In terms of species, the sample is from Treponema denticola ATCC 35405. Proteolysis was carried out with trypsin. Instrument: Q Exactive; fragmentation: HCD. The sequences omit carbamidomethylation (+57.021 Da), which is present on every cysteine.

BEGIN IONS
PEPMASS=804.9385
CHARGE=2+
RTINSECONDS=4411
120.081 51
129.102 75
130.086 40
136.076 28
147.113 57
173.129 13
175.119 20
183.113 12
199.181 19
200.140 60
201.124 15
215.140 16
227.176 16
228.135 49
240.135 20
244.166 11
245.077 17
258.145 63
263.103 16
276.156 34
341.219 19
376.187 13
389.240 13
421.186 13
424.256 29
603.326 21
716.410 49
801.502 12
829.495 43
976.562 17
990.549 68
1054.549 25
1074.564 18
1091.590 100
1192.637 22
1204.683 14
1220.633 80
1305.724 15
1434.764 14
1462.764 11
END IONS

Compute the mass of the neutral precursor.
The expression (m/z − 1.00728) × 2 evaluates to 1607.862 Da.

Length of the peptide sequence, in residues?
13 residues.

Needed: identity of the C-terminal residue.
Lysine [K].

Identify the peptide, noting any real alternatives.
RPYSVILFDEIEK (99%)

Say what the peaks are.
147.113 → y1
276.156 → y2
389.240 → y3
1192.637 → y10
603.326 → b5
716.410 → b6
829.495 → b7
976.562 → b8
1091.590 → b9
1220.633 → b10
1462.764 → b12
129.102 → y1-H2O
130.086 → y1-NH3
258.145 → y2-H2O
1434.764 → y12-H2O
1074.564 → b9-NH3
801.502 → a7
199.181 → int IL-CO
227.176 → int IL
245.077 → int DE
263.103 → int FD
376.187 → int LFD
120.081 → Imm-F
136.076 → Imm-Y

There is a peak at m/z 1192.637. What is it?
The signal at m/z 1192.637 corresponds to y10, namely the last 10 residues (SVILFDEIEK), charge 1+.

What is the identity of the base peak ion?
The ion observed at m/z 1091.590 is b9. It represents the first 9 residues (RPYSVILFD), charge 1+.

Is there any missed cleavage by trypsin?
No missed cleavages.